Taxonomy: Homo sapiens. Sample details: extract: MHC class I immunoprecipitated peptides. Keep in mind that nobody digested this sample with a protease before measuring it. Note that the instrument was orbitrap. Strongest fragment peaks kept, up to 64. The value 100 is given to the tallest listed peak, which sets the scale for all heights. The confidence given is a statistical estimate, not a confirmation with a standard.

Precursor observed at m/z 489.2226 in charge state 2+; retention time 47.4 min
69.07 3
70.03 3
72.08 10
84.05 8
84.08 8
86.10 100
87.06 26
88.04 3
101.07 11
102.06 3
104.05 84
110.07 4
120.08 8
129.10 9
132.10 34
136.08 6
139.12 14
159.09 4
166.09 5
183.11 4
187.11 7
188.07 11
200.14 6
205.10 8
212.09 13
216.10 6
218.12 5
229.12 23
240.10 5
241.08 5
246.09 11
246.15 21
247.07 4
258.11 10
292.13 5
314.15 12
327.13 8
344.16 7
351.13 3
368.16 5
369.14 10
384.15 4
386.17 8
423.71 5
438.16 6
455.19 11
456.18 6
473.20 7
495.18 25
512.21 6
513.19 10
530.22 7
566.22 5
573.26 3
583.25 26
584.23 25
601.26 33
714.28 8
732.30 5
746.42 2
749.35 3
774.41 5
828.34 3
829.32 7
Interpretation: QEQSGAMNI (very strong, 99%)
Modifications: none
Formula: C38H64N12O16S
Theoretical neutral mass: 976.4284 Da
Error: +2.3 ppm
Explained intensity: 71%
Bond coverage: 7 of 8
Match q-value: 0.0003
Protein match: Vacuolar protein sorting-associated protein 52 homolog (VPS52, Q8N1B4)
Order taken from the database: Q1-E2
Identified fragments:
69.07 3 ?
70.03 3 ?
72.08 10 ?
84.05 8 imm. E-H2O
84.08 8 ?
86.10 100 imm. L/I
87.06 26 imm. N
88.04 3 ?
101.07 11 a1
102.06 3 imm. E
104.05 84 imm. M
110.07 4 ?
120.08 8 ?
129.10 9 ?
132.10 34 y1
136.08 6 ?
139.12 14 ?
159.09 4 ?
166.09 5 ?
183.11 4 ?
187.11 7 ?
188.07 11 ?
200.14 6 ?
205.10 8 ?
212.09 13 ?
216.10 6 internal-QS
218.12 5 ?
229.12 23 y2-NH3
240.10 5 b2-H2O
241.08 5 b2-NH3
246.09 11 internal-MN
246.15 21 y2
247.07 4 ?
258.11 10 b2
292.13 5 ?
314.15 12 ?
327.13 8 ?
344.16 7 internal-QSGA
351.13 3 ?
368.16 5 b3-H2O
369.14 10 b3-NH3
384.15 4 ?
386.17 8 b3
423.71 5 ?
438.16 6 ?
455.19 11 b4-H2O
456.18 6 b4-NH3
473.20 7 b4
495.18 25 ?
512.21 6 b5-H2O
513.19 10 b5-NH3
530.22 7 b5
566.22 5 ?
573.26 3 a6
583.25 26 b6-H2O
584.23 25 b6-NH3
601.26 33 b6
714.28 8 b7-H2O
732.30 5 b7
746.42 2 ?
749.35 3 ?
774.41 5 ?
828.34 3 b8-H2O
829.32 7 b8-NH3